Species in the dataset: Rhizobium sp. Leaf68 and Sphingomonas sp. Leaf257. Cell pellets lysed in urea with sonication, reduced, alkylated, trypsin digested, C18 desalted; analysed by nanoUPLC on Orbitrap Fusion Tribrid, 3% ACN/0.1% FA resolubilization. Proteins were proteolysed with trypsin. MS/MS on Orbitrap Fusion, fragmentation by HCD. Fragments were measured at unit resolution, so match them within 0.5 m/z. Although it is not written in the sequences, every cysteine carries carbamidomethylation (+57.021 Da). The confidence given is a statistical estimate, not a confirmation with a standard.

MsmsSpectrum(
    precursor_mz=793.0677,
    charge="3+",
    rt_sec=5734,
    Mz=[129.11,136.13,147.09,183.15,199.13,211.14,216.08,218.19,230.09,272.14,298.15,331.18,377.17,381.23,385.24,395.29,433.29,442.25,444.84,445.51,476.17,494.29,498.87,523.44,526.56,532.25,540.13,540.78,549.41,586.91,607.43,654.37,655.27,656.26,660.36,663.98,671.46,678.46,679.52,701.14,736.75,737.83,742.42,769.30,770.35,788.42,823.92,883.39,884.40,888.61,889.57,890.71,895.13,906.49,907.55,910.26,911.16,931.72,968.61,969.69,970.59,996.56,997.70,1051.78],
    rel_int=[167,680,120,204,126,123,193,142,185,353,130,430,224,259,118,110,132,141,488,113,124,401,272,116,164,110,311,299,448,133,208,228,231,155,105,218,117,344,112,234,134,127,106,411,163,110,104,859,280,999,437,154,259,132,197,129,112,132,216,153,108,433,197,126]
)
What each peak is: {"147.09": "y1 +K", "218.19": "y2 +A", "381.23": "y3 +Y", "494.29": "y4 +L", "607.43": "y5 +I", "678.46": "y6 +A", "888.61": "y8 +PL", "444.84": "y8(2+)", "1051.78": "y9 +Y", "526.56": "y9(2+)", "377.17": "b3 +RGY", "540.13": "b4 +Y", "654.37": "b5 +N", "769.30": "b6 +D", "385.24": "b6(2+)", "883.39": "b7 +N", "442.25": "b7(2+)", "996.56": "b8 +I", "498.87": "b8(2+)", "549.41": "b9(2+) +T", "663.98": "b11(2+) +ND", "129.11": "a1 or y1-18", "136.13": "imm(Y)", "679.52": "y6+i", "770.35": "b6+i", "884.40": "b7+i", "889.57": "y8+i", "997.70": "b8+i"}
Best match: RGYYNDNITNDYPLAILYAK
Assignment confidence: 0.99
Modifications: none
Calculated monoisotopic mass: 2376.1750 Da
Error: +2.6 ppm
Matched intensity: 60%
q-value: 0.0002
Source protein: TonB-dependent receptor (N4G62_11875, A0ABU5LS01)
Residues whose order the peaks leave open: R1-Y3, N10-D11, P13-L14